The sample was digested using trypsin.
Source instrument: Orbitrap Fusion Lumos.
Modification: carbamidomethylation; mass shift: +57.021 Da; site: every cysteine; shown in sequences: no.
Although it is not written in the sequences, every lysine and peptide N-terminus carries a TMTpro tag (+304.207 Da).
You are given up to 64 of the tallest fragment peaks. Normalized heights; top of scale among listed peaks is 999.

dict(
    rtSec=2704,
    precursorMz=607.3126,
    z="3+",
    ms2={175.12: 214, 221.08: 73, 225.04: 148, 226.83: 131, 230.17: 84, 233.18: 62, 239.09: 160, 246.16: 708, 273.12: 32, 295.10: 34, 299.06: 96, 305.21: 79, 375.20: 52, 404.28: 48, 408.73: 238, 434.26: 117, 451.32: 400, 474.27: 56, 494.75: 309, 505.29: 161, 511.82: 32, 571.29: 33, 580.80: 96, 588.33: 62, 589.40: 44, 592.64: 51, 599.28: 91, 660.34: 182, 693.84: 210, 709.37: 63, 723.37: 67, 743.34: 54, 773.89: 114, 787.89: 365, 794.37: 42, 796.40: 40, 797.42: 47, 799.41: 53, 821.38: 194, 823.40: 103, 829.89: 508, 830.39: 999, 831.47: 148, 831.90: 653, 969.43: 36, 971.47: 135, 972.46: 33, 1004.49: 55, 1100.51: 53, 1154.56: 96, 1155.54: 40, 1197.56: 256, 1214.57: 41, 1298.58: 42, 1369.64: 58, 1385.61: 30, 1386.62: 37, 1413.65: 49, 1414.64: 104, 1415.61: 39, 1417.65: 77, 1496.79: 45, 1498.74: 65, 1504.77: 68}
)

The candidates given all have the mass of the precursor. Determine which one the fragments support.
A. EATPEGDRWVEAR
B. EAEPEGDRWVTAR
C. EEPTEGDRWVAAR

(A)
Per candidate, the matched b and y ions number 14 for A, 7 for B and 8 for C.

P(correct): 0.99
Marked peaks: y1 175.12, y2 246.16, tag ion 305.21, y3 375.20, y6^2 408.73, b1 434.26, y4 474.27, y8^2 494.75, b2 505.29, b8^2 580.80, b3-H2O 588.33, y10-NH3^2 599.28, y5 660.34, y12^2 693.84, b10^2 723.37, b11^2 787.89, y8-NH3 971.47, b7 1004.49, y9-NH3 1100.51, y10-NH3 1197.56, y12-NH3 1369.64